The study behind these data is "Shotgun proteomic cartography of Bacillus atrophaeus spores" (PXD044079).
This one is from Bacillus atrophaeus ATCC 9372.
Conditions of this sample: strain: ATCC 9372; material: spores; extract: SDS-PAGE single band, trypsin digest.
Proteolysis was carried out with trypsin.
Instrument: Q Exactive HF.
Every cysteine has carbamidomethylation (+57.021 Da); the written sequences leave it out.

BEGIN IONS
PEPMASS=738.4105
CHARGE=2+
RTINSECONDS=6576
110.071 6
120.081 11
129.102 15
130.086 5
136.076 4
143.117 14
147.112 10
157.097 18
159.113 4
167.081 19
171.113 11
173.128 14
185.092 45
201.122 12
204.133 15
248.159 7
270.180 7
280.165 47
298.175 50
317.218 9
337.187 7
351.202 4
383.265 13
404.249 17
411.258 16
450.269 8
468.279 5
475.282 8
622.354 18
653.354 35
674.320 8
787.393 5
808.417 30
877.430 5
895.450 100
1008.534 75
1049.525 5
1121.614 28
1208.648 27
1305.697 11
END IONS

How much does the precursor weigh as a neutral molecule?
Take the m/z, subtract 1.00728, multiply what remains by 2, and you get 1474.806 Da.

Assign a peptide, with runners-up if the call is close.
1) VAPSILSADFASLGK | 0.99

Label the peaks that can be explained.
895.45: y9, 1008.53: y10, 298.18: PSI internal, 280.17: PSI-H2O internal, 185.09: PS internal, 653.35: y13++, 808.42: y8, 1121.61: y11, 1208.65: y12, 167.08: PS-H2O internal, 622.35: y6, 157.10: PS-CO internal, 404.25: y4, 411.26: PSIL internal, 204.13: y2, 129.10: y1-H2O, 143.12: a2, 173.13: SI-CO internal, 201.12: SI internal, 1305.70: y13, 120.08: F immonium, 171.11: b2, 147.11: y1, 317.22: y3, 475.28: y5, 450.27: b5-H2O, 337.19: b4-H2O, 877.43: y9-H2O, 468.28: b5, 130.09: y1-NH3

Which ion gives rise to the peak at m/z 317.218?
The annotation at m/z 317.218 is y3, which stands for the last 3 residues (LGK), charge 1+.